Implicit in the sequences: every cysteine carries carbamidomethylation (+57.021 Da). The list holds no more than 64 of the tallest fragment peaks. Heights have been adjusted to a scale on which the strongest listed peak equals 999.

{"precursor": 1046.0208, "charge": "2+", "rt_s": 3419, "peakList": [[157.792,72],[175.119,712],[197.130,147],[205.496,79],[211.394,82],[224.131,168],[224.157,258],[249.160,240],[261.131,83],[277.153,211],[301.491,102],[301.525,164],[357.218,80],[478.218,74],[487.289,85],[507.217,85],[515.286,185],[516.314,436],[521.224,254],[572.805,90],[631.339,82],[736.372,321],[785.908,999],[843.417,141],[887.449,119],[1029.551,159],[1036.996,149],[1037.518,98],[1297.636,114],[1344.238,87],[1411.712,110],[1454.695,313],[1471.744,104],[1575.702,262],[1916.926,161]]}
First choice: YLEDVPTEDEIRDVLER
Assignment confidence: firm, 99%
Not ruled out: n/a
Molecular formula: C90H143N23O34 | Calculated mass: 2090.0168 Da | Precursor mass error: +4.9 ppm | Bonds covered: 9 of 16 | Observed mass: 2090.027 Da
Fragment matches: 175.12 = y1, 516.31 = y4, 631.34 = y5, 1029.55 = y8, 515.29 = y8++, 572.81 = y9++, 1471.74 = y12, 736.37 = y12++, 785.91 = y13++, 843.42 = y14++, 277.15 = b2, 521.22 = b4, 1575.70 = b13, 1916.93 = b16, 1454.70 = y12-NH3, 249.16 = a2, 1037.00 = p-H2O++, 1037.52 = p-NH3++, 197.13 = internal-VP

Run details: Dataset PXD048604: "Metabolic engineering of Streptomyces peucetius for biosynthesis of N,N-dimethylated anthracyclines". In terms of species, the sample is from Streptomyces peucetius subsp. caesius. The protease here was trypsin. Acquired on Q Exactive HF with HCD.